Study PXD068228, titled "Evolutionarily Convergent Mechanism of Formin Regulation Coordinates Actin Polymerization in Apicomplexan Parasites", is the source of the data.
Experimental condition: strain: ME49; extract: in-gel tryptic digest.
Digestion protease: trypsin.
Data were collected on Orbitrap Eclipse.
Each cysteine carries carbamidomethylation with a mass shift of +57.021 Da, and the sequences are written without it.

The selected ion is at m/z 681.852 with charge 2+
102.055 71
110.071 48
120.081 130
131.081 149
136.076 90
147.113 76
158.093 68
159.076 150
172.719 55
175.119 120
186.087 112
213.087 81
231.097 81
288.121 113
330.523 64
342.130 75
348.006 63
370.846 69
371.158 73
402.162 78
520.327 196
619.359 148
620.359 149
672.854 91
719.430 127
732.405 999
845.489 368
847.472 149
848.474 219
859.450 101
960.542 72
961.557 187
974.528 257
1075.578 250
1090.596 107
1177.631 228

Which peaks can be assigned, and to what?
y1 +R: 175.119
y4 +VFV: 520.327
y6 +PD: 732.405
y7 +L: 845.489
y8 +E: 974.528
y9 +T: 1075.578
b2 +SA: 159.076
b3 +E: 288.121
y1-17: 158.093
b4-18: 371.158
a2: 131.081
int PD: 213.087
int ET: 231.097
imm(E): 102.055
imm(F): 120.081

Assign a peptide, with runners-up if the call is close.
#1 SAETELPDVFVR, probability 99%

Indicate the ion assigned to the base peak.
The signal at m/z 732.405 is annotated y6: the last 6 residues (PDVFVR), charge 1+.

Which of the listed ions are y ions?
y1, y4, y6, y7, y8 and y9.